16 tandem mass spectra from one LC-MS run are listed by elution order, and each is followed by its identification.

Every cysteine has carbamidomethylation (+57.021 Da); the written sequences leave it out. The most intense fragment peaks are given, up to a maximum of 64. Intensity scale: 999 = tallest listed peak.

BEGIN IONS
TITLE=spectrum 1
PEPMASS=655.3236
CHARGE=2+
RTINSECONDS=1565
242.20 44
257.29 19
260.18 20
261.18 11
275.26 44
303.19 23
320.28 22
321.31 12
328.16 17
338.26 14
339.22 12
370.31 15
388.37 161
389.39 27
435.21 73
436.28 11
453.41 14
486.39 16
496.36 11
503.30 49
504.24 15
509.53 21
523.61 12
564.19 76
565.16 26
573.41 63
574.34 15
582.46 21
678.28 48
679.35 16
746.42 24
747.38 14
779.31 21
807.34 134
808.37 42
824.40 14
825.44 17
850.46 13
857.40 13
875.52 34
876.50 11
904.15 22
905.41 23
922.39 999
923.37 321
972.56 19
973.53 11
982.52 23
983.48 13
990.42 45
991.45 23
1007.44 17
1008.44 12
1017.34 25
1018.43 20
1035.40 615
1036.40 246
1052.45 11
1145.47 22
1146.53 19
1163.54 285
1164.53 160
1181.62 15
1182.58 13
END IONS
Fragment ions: 275.26 -> y2 | 303.19 -> b2-NH3 | 320.28 -> b2 | 388.37 -> y3 | 389.39 -> y3 13C | 435.21 -> b3 | 436.28 -> b3 13C | 503.30 -> y4 | 504.24 -> y4 13C | 564.19 -> b4 | 565.16 -> b4 13C | 678.28 -> b5 | 679.35 -> b5 13C | 746.42 -> y6 | 747.38 -> y6 13C | 779.31 -> a6 | 807.34 -> b6 | 808.37 -> b6 13C | 875.52 -> y7 | 876.50 -> y7 13C | 905.41 -> b7-NH3 | 922.39 -> b7 | 923.37 -> b7 13C | 990.42 -> y8 | 991.45 -> y8 13C | 1035.40 -> b8 | 1036.40 -> b8 13C | 1145.47 -> b9-H2O | 1163.54 -> b9 | 1164.53 -> b9 13C
Assignment: YRDENEDLKK
Probability correct: 99%
Not ruled out: none
Bond coverage: 8 of 9 | Protein: Uncharacterized protein (B9G79_05855, A0A1Z3N6P9) | Protein positions: 203-212

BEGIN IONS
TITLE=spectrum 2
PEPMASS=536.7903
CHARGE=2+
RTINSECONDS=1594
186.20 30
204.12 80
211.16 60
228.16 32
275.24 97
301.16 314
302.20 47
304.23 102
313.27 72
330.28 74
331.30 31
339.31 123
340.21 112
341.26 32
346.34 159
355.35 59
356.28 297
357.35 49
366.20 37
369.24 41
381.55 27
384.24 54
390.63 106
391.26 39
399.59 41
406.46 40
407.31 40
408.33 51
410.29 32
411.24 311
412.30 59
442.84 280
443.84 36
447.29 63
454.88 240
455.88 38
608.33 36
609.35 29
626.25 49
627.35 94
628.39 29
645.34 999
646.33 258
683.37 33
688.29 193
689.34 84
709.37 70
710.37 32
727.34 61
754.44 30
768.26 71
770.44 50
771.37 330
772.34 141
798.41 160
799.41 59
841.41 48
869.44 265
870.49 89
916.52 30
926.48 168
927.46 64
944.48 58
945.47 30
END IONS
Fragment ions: 186.20 -> y2-H2O | 204.12 -> y2 | 228.16 -> a2 | 275.24 -> y3 | 313.27 -> b3 | 346.34 -> y4 | 410.29 -> b4-H2O | 411.24 -> b4-NH3 | 412.30 -> b4-NH3 13C | 447.29 -> y5 | 608.33 -> b6-H2O | 626.25 -> b6 | 627.35 -> y7-H2O | 645.34 -> y7 | 646.33 -> y7 13C | 709.37 -> b7-H2O | 727.34 -> b7 | 770.44 -> a8 | 798.41 -> b8 | 841.41 -> a9 | 869.44 -> b9 | 870.49 -> b9 13C | 916.52 -> y10 | 926.48 -> b10 | 927.46 -> b10 13C
Assignment: RVGDPTTAAGK
Probability correct: 99%
Not ruled out: none
Bond coverage: 8 of 10 | Protein: Dipeptidyl anminopeptidase (Bd2519, Q6MK90) | Protein positions: 544-554

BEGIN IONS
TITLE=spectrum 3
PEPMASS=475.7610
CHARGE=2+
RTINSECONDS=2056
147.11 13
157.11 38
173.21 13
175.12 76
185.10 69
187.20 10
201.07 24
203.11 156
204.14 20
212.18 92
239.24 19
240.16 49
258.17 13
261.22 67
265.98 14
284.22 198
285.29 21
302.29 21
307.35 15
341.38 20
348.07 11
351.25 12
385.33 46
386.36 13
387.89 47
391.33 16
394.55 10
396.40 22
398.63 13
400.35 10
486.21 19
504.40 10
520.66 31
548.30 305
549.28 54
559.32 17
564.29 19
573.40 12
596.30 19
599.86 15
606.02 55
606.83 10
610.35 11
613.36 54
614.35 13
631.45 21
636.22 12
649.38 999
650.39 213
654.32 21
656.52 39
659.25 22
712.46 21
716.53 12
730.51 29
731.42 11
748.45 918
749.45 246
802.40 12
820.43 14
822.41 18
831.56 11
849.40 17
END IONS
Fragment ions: 175.12 -> a2 | 185.10 -> b2-H2O | 203.11 -> b2 | 204.14 -> y2 | 261.22 -> y3 | 284.22 -> b3-H2O | 302.29 -> b3 | 385.33 -> b4-H2O | 386.36 -> b4-H2O 13C | 548.30 -> y6 | 549.28 -> y6 13C | 631.45 -> y7-H2O | 649.38 -> y7 | 650.39 -> y7 13C | 730.51 -> y8-H2O | 748.45 -> y8 | 749.45 -> y8 13C
Assignment: TTVTTSVGGK
Probability correct: 99%
Not ruled out: none
Bond coverage: 5 of 9 | Protein: Polyribonucleotide nucleotidyltransferase (pnp, Q6MMS2) | Protein positions: 3-12

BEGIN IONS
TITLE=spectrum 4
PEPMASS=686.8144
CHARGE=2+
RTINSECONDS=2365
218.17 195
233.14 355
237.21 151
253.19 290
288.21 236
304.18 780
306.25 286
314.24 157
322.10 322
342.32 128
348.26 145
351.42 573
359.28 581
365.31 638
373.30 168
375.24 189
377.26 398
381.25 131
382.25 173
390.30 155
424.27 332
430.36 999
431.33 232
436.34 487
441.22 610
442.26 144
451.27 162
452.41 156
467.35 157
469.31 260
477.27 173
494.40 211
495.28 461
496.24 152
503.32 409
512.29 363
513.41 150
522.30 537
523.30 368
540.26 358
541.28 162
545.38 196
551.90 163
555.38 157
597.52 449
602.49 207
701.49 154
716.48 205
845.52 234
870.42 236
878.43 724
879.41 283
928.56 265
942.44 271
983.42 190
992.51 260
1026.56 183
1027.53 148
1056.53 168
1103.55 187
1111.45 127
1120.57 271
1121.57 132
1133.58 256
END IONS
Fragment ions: 253.19 -> b2 | 373.30 -> y3-NH3 | 381.25 -> b3 | 390.30 -> y3 | 503.32 -> y4 | 602.49 -> y5 | 716.48 -> y6 | 845.52 -> y7 | 870.42 -> b7 | 983.42 -> b8 | 992.51 -> y8 | 1103.55 -> y9-NH3 | 1111.45 -> b9 | 1120.57 -> y9 | 1121.57 -> y9 13C
Assignment: DHQM[Oxidation]ENVLQDK
Probability correct: 90%
Not ruled out: none
Bond coverage: 8 of 10 | Protein: Endonuclease MutS2 (mutS2, A0A1Z3NA11) | Protein positions: 171-181

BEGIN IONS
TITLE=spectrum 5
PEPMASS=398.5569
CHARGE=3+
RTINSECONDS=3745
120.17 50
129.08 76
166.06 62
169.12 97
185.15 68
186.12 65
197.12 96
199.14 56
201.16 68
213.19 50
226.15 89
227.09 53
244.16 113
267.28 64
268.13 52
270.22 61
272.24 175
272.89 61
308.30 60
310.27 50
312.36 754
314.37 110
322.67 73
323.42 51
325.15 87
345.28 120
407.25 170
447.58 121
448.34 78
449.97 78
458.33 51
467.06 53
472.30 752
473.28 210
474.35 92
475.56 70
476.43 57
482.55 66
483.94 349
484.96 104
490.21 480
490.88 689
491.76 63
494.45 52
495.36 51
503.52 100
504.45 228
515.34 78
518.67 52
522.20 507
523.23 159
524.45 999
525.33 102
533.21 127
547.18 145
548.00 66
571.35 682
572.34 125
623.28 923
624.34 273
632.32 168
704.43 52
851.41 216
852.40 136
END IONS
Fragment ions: 120.17 -> immonium F | 129.08 -> y1-H2O | 226.15 -> b2 | 244.16 -> y2 | 312.36 -> y5++ | 325.15 -> b3 | 407.25 -> y3 | 472.30 -> b4 | 473.28 -> b4 13C | 522.20 -> y4 | 523.23 -> y4 13C | 524.45 -> b9++ | 533.21 -> y9++ | 571.35 -> b5 | 572.34 -> b5 13C | 623.28 -> y5 | 624.34 -> y5 13C | 851.41 -> y7-H2O | 852.40 -> y7-H2O 13C
Assignment: KPVFVTDYPK
Probability correct: 99%
Not ruled out: none
Bond coverage: 9 of 9 | Protein: Asparagine--tRNA ligase (asnS, A0A150WFH3) | Protein positions: 349-358

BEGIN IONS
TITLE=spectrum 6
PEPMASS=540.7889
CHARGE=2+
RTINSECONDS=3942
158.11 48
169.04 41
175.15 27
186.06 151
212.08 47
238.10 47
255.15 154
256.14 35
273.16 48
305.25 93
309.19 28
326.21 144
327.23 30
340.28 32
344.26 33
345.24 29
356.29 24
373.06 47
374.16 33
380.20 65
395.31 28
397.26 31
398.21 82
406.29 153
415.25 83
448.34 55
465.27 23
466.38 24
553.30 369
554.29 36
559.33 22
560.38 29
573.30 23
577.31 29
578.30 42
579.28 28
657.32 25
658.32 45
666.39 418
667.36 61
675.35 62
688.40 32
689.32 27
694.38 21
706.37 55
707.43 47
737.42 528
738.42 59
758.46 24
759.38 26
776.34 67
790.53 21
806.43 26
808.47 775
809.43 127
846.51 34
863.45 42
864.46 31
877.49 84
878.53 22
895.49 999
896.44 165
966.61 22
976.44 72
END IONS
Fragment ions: 158.11 -> a2 | 169.04 -> b2-NH3 | 186.06 -> b2 | 255.15 -> b3-H2O | 273.16 -> b3 | 305.25 -> y3 | 326.21 -> b4-H2O | 344.26 -> b4 | 397.26 -> b5-H2O | 398.21 -> b5-NH3 | 406.29 -> y4 | 415.25 -> b5 | 553.30 -> y5 | 554.29 -> y5 13C | 657.32 -> b7-H2O | 658.32 -> b7-NH3 | 666.39 -> y6 | 667.36 -> y6 13C | 675.35 -> b7 | 737.42 -> y7 | 738.42 -> y7 13C | 758.46 -> b8-H2O | 759.38 -> b8-NH3 | 776.34 -> b8 | 790.53 -> y8-H2O | 808.47 -> y8 | 809.43 -> y8 13C | 863.45 -> b9 | 877.49 -> y9-H2O | 895.49 -> y9 | 896.44 -> y9 13C | 966.61 -> y10
Assignment: NASAALFTSAK
Probability correct: 99%
Not ruled out: none
Bond coverage: 9 of 10

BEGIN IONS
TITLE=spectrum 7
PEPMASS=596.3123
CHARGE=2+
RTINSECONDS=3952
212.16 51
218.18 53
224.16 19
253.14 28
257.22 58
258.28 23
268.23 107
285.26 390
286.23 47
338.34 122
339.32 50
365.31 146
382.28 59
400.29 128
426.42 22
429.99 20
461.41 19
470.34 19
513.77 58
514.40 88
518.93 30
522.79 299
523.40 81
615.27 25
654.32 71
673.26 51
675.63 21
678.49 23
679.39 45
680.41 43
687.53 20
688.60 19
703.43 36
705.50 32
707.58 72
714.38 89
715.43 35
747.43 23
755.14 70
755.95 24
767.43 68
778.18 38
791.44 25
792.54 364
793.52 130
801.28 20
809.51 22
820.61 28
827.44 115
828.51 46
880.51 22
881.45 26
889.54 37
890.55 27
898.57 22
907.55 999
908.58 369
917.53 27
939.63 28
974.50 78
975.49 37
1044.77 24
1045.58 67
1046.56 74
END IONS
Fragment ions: 218.18 -> y2 | 257.22 -> a2 | 285.26 -> b2 | 365.31 -> y3 | 382.28 -> b3-H2O | 400.29 -> b3 | 522.79 -> y9++ | 615.27 -> b5 | 705.50 -> y6 | 714.38 -> b6 | 715.43 -> b6 13C | 792.54 -> y7 | 793.52 -> y7 13C | 809.51 -> b7-H2O | 827.44 -> b7 | 828.51 -> b7 13C | 889.54 -> y8-H2O | 907.55 -> y8 | 908.58 -> y8 13C | 974.50 -> b8 | 975.49 -> b8 13C | 1045.58 -> b9
Assignment: FHDSQVLFAK
Probability correct: 99%
Not ruled out: none
Bond coverage: 9 of 9 | Protein: Lytic murein transglycosylase (B9G79_12350, A0A1Z3NA02) | Protein positions: 308-317

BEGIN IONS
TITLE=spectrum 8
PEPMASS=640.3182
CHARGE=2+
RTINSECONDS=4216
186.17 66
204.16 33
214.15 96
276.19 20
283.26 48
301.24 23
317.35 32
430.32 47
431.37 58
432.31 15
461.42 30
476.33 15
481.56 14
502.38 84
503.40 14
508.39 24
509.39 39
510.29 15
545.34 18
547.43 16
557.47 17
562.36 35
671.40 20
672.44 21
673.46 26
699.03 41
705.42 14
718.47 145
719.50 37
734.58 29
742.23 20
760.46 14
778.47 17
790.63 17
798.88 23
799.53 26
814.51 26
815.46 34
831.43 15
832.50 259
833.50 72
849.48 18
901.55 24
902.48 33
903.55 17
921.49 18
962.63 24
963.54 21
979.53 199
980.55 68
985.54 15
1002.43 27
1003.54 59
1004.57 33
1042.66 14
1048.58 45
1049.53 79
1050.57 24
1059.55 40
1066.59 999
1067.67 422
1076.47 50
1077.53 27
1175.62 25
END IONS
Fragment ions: 204.16 -> y2 | 214.15 -> b2 | 283.26 -> b3-H2O | 301.24 -> b3 | 317.35 -> y3 | 430.32 -> b4-H2O | 431.37 -> y4 | 432.31 -> y4 13C | 502.38 -> y5 | 503.40 -> y5 13C | 545.34 -> b5-NH3 | 562.36 -> b5 | 718.47 -> y7 | 719.50 -> y7 13C | 814.51 -> y8-H2O | 815.46 -> y8-NH3 | 831.43 -> b8-H2O | 832.50 -> y8 | 833.50 -> y8 13C | 849.48 -> b8 | 962.63 -> y9-NH3 | 963.54 -> b9 | 979.53 -> y9 | 980.55 -> y9 13C | 1049.53 -> y10-NH3 | 1050.57 -> y10-NH3 13C | 1059.55 -> b10-NH3 | 1066.59 -> y10 | 1067.67 -> y10 13C | 1076.47 -> b10 | 1077.53 -> b10 13C
Assignment: NVSFNSEANLGK
Probability correct: 99%
Not ruled out: none
Bond coverage: 8 of 11 | Protein: site-specific DNA-methyltransferase (adenine-specific) (hsdM, Q6MH61) | Protein positions: 118-129

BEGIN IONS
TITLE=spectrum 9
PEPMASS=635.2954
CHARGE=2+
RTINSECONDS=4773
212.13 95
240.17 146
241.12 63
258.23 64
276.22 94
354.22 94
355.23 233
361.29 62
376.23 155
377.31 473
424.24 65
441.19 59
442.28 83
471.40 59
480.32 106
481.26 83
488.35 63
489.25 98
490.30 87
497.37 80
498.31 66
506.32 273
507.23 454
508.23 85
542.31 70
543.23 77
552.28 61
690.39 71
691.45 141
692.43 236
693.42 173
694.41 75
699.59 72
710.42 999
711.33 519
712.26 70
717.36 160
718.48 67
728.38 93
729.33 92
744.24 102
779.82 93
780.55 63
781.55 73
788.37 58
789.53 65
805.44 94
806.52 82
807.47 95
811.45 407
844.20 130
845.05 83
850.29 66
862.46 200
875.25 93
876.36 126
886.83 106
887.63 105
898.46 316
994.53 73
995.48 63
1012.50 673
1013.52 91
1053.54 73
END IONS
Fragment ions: 240.17 -> b2-H2O | 276.22 -> y2 | 354.22 -> b3-H2O | 355.23 -> b3-NH3 | 377.31 -> y3 | 441.19 -> b4-H2O | 442.28 -> b4-NH3 | 506.32 -> y4-H2O | 507.23 -> y8++ | 542.31 -> b5-H2O | 543.23 -> b5-NH3 | 692.43 -> y5-H2O | 710.42 -> y5 | 711.33 -> y5 13C | 728.38 -> b6-H2O | 811.45 -> y6 | 876.36 -> b7-NH3 | 898.46 -> y7 | 1012.50 -> y8 | 1013.52 -> y8 13C
Assignment: QENSTWFTTR
Probability correct: 99%
Not ruled out: none
Bond coverage: 6 of 9 | Protein: DUF1585 domain-containing protein (Bd2532, Q6MK78) | Protein positions: 333-342

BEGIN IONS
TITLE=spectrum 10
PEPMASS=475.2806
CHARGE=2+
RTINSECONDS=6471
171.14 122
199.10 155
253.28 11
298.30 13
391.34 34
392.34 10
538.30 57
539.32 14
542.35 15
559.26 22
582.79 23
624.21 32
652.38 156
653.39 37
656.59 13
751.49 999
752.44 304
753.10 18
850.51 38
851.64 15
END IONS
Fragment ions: 171.14 -> a2 | 199.10 -> b2 | 391.34 -> y3 | 392.34 -> y3 13C | 538.30 -> y4 | 539.32 -> y4 13C | 542.35 -> b5-NH3 | 559.26 -> b5 | 652.38 -> y5 | 653.39 -> y5 13C | 751.49 -> y6 | 752.44 -> y6 13C | 850.51 -> y7 | 851.64 -> y7 13C
Assignment: VVVNFPFK
Probability correct: 99%
Not ruled out: none
Bond coverage: 5 of 7 | Protein: PilZ domain-containing protein (B9G79_05710, A0A1Z3N6N1) | Protein positions: 74-81

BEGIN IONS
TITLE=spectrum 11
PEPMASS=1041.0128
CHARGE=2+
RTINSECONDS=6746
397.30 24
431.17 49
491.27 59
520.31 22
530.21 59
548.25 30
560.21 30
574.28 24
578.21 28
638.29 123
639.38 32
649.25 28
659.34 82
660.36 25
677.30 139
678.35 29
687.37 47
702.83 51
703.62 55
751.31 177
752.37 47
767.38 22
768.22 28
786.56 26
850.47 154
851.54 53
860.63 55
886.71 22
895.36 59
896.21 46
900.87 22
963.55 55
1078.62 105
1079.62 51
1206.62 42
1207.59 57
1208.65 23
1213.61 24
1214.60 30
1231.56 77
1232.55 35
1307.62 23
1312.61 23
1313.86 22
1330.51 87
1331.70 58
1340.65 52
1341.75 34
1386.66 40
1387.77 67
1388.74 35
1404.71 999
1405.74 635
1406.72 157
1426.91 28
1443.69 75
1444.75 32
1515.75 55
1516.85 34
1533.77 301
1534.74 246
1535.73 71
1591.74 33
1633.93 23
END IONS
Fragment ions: 431.17 -> b4-H2O | 491.27 -> y4 | 520.31 -> a5 | 530.21 -> b5-H2O | 548.25 -> b5 | 638.29 -> y5 | 639.38 -> y5 13C | 649.25 -> a6 | 659.34 -> b6-H2O | 660.36 -> b6-H2O 13C | 677.30 -> b6 | 678.35 -> b6 13C | 702.83 -> y12++ | 751.31 -> y6 | 752.37 -> y6 13C | 767.38 -> y13++ | 850.47 -> y7 | 851.54 -> y7 13C | 860.63 -> y15++ | 963.55 -> y8 | 1078.62 -> y9 | 1079.62 -> y9 13C | 1206.62 -> y10 | 1213.61 -> b11-H2O | 1214.60 -> b11-NH3 | 1231.56 -> b11 | 1232.55 -> b11 13C | 1307.62 -> y11 | 1312.61 -> b12-H2O | 1330.51 -> b12 | 1331.70 -> b12 13C | 1386.66 -> y12-H2O | 1387.77 -> y12-NH3 | 1388.74 -> y12-NH3 13C | 1404.71 -> y12 | 1405.74 -> y12 13C | 1443.69 -> b13 | 1444.75 -> b13 13C | 1515.75 -> y13-H2O | 1516.85 -> y13-H2O 13C | 1533.77 -> y13 | 1534.74 -> y13 13C
Assignment: VFDSVEPTQDIVIM[Oxidation]NTEK
Probability correct: 99%
Not ruled out: none
Bond coverage: 11 of 17 | Protein: EfeO-type cupredoxin-like domain-containing protein (Bd0792, Q6MPQ5) | Protein positions: 44-61

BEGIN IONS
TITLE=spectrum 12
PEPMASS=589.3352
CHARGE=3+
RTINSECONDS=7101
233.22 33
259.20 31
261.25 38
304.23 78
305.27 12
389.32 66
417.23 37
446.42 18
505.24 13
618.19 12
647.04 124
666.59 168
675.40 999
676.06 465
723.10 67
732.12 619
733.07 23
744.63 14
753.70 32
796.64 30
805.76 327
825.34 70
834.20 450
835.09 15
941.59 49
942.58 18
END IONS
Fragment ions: 261.25 -> y2 | 304.23 -> b3 | 389.32 -> a4 | 417.23 -> b4 | 505.24 -> y4 | 647.04 -> y11++ | 666.59 -> y12-H2O++ | 675.40 -> y12++ | 723.10 -> y13-H2O++ | 732.12 -> y13++ | 753.70 -> b14++ | 796.64 -> y14-H2O++ | 805.76 -> y14++ | 834.20 -> y15++ | 941.59 -> y8 | 942.58 -> y8 13C
Assignment: VGFIGTLHPLLLEDNK
Probability correct: 99%
Not ruled out: none
Bond coverage: 8 of 15 | Protein: Phenylalanine--tRNA ligase beta subunit (pheT, Q6MMJ1) | Protein positions: 676-691

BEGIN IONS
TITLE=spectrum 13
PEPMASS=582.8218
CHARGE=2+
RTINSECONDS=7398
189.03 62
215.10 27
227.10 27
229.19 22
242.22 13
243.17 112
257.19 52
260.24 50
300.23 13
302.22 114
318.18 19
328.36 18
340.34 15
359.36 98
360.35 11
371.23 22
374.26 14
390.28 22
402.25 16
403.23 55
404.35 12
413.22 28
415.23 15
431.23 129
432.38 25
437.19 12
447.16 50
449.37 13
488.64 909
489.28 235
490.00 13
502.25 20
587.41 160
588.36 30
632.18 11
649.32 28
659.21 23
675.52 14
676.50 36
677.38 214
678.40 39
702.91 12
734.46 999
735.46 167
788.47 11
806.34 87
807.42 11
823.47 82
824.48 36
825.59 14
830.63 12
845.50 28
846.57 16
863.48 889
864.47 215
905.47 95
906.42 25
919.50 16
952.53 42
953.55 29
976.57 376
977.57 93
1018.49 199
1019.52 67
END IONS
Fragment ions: 189.03 -> b2 | 243.17 -> y2-NH3 | 260.24 -> y2 | 302.22 -> b3 | 359.36 -> y3 | 360.35 -> y3 13C | 403.23 -> a4 | 413.22 -> b4-H2O | 431.23 -> b4 | 488.64 -> y8++ | 587.41 -> y5 | 588.36 -> y5 13C | 649.32 -> a6 | 677.38 -> b6 | 678.40 -> b6 13C | 734.46 -> y6 | 735.46 -> y6 13C | 806.34 -> b7 | 807.42 -> b7 13C | 845.50 -> y7-H2O | 863.48 -> y7 | 864.47 -> y7 13C | 905.47 -> b8 | 906.42 -> b8 13C | 976.57 -> y8 | 977.57 -> y8 13C | 1018.49 -> b9 | 1019.52 -> b9 13C
Assignment: GMIEFVEVLK
Probability correct: 99%
Not ruled out: none
Bond coverage: 8 of 9

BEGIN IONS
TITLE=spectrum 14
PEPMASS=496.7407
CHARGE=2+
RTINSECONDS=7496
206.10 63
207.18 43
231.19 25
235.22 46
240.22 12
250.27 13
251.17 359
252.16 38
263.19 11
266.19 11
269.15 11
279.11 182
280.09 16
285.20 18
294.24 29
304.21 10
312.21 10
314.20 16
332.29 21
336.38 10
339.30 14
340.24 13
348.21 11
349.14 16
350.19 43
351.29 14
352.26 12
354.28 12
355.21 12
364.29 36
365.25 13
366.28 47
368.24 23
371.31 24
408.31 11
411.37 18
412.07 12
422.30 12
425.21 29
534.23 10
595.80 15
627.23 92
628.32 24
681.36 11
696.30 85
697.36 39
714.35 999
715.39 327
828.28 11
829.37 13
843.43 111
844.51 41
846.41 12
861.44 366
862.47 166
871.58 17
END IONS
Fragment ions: 251.17 -> a2 | 279.11 -> b2 | 294.24 -> y2 | 366.28 -> b3 | 627.23 -> y4 | 628.32 -> y4 13C | 696.30 -> y5-H2O | 714.35 -> y5 | 715.39 -> y5 13C | 843.43 -> y6-H2O | 861.44 -> y6 | 862.47 -> y6 13C
Assignment: MFSWFFK
Probability correct: 99%
Not ruled out: none
Bond coverage: 4 of 6 | Protein: Cell shape-determining protein MreB (mreB, A0A1Z3N8Z0) | Protein positions: 1-7

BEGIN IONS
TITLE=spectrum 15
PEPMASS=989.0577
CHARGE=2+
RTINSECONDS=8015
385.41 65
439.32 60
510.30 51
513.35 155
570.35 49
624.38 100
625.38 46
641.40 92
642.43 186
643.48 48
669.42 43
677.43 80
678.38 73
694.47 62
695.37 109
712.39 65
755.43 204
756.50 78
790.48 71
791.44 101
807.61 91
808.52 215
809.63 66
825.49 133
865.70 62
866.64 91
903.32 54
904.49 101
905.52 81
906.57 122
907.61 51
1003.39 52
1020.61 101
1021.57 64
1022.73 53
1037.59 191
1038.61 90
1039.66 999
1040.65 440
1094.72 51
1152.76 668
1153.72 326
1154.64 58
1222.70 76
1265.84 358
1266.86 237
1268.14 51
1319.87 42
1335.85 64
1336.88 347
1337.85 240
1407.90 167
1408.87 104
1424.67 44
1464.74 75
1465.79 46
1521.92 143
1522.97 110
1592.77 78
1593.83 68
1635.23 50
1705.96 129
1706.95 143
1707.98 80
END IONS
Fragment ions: 385.41 -> y3 | 439.32 -> b4-NH3 | 513.35 -> y4 | 570.35 -> b5 | 624.38 -> b6-NH3 or y5-H2O | 641.40 -> b6 | 642.43 -> y5 | 643.48 -> y5 13C | 694.47 -> b7-H2O | 695.37 -> b7-NH3 | 712.39 -> b7 | 755.43 -> y6 | 756.50 -> y6 13C | 807.61 -> b8-H2O | 808.52 -> b8-NH3 | 809.63 -> b8-NH3 13C | 825.49 -> b8 | 1020.61 -> b10-NH3 | 1037.59 -> b10 | 1038.61 -> b10 13C | 1039.66 -> y9 | 1040.65 -> y9 13C | 1094.72 -> b11 | 1152.76 -> y10 | 1153.72 -> y10 13C | 1222.70 -> b12 | 1265.84 -> y11 | 1266.86 -> y11 13C | 1319.87 -> y12-NH3 | 1335.85 -> b13 | 1336.88 -> y12 | 1337.85 -> y12 13C | 1407.90 -> y13 | 1408.87 -> y13 13C | 1464.74 -> b14 | 1465.79 -> b14 13C | 1521.92 -> y14 | 1522.97 -> y14 13C | 1592.77 -> b15 | 1593.83 -> b15 13C | 1705.96 -> b16 | 1706.95 -> b16 13C
Assignment: MPNLNAALIVGQLEQLPR
Probability correct: 99%
Not ruled out: none
Bond coverage: 13 of 17 | Protein: GDP-perosamine synthase (Bd1679, Q6MMF4) | Protein positions: 261-278

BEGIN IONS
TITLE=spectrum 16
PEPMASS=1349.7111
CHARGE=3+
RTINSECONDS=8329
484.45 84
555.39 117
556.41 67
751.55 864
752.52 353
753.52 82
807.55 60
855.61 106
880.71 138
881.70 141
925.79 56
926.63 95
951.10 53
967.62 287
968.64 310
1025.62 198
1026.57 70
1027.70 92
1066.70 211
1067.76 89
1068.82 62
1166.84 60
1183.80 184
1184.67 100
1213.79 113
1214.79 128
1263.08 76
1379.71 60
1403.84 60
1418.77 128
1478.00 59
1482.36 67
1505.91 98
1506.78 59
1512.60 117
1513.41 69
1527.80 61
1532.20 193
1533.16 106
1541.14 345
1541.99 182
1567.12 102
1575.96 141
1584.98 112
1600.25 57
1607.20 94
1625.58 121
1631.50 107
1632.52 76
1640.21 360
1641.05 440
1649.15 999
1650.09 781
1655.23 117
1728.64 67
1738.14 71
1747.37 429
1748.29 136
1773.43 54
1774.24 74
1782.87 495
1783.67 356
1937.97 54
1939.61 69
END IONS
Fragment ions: 484.45 -> y4 or y9++ | 555.39 -> y5 | 751.55 -> y7 | 752.52 -> y7 13C | 855.61 -> b8 | 880.71 -> y8 | 926.63 -> b9 | 967.62 -> y9 | 1025.62 -> b10 | 1026.57 -> b10 13C | 1066.70 -> y10 | 1067.76 -> y10 13C | 1183.80 -> b12 | 1184.67 -> b12 13C | 1213.79 -> y11 | 1379.71 -> b14 | 1482.36 -> b28-H2O++ | 1505.91 -> y13 | 1506.78 -> y13 13C | 1541.14 -> b29++ | 1649.15 -> b31++ | 1738.14 -> b33-H2O++ | 1747.37 -> b33++ | 1773.43 -> b34-H2O++ | 1782.87 -> b34++
Assignment: KLQGAEEVAVGTPVQFLATLDSDATYEFVSEPVAPVIR
Probability correct: 90%
Not ruled out: none
Bond coverage: 13 of 37 | Protein: Uncharacterized protein (B9G79_15850, A0A1Z3NBW7) | Protein positions: 207-244

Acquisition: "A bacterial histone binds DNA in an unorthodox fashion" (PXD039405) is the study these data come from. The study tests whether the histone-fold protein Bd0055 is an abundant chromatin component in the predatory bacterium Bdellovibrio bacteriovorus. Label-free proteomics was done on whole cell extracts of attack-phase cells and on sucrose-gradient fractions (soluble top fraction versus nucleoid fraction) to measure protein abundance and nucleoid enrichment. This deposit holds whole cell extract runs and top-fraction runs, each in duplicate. Digestion: trypsin. MS2 fragmentation method: CID. Fragment m/z values are accurate only to about 0.5.